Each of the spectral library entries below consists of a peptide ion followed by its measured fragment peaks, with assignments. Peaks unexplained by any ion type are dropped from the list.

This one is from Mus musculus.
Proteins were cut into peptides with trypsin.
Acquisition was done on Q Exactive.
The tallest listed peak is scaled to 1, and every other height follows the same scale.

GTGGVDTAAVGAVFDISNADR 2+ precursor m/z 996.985
add_peak(159.0765, 0.02) b2
add_peak(175.1192, 0.12) y1
add_peak(217.0822, 0.01) int(DT)
add_peak(273.1192, 0.02) b4
add_peak(329.1467, 0.02) int(GGVD)
add_peak(344.1929, 0.07) a5
add_peak(354.1779, 0.03) b5-H2O
add_peak(359.1559, 0.02) int(DTAA)
add_peak(372.1876, 0.02) b5
add_peak(430.1925, 0.03) int(DISN)
add_peak(469.2062, 0.03) b6-H2O
add_peak(562.2582, 0.15) y5
add_peak(641.2899, 0.07) b8-H2O
add_peak(659.2988, 0.03) b8
add_peak(675.3414, 0.32) y6
add_peak(712.3273, 0.10) b9-H2O
add_peak(730.3346, 0.03) b9
add_peak(790.3699, 0.06) y7
add_peak(811.3948, 0.07) y16^2
add_peak(937.4379, 0.18) y8
add_peak(1036.5074, 0.17) y9
add_peak(1107.5474, 0.13) y10
add_peak(1164.5647, 1.00) y11
add_peak(1263.6348, 0.40) y12
add_peak(1334.6694, 0.34) y13
add_peak(1405.7101, 0.19) y14
add_peak(1506.7600, 0.10) y15
add_peak(1621.7849, 0.12) y16
Est. probability: 0.99